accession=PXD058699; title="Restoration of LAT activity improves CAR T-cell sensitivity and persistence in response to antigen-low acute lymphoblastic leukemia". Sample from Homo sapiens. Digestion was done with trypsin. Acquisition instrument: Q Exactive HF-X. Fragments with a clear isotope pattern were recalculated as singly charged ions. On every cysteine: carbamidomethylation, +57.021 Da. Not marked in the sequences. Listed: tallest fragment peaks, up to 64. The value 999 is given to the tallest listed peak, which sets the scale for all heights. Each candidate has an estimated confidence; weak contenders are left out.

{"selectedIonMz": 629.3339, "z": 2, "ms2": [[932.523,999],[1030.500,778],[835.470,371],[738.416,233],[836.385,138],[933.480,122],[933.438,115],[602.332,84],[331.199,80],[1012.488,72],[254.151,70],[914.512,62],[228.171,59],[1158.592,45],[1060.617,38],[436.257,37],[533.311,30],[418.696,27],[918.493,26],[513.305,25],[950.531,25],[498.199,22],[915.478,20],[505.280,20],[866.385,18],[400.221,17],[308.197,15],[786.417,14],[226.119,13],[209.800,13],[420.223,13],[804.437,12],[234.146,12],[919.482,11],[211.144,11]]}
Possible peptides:
- VKPPPQIS[Phospho]PSK: 99%
Formula: C54H93N14O18P
Backbone bonds with an ion: 7 of 10
Protein match: BCAS3 microtubule associated cell migration factor (BCAS3, Q9H6U6)
Organism: Homo sapiens
Order not shown by the fragments: P5-I7, S10-K11
Peaks accounted for: 932.523 is y9-98; 1030.500 is y9; 835.470 is y8-98; 738.416 is y7-98; 836.385 is y7; 933.438 is y8; 331.199 is y3; 1012.488 is y9-18; 228.171 is b2; 1158.592 is y10; 1060.617 is y10-98; 436.257 is internal PPQI; 533.311 is internal PPPQI; 418.696 is y7^2; 513.305 is y5-98; 498.199 is y4; 400.221 is y4-98; 308.197 is b3-17; 226.119 is internal PQ; 420.223 is internal PPPQ; 234.146 is y2; 211.144 is b2-17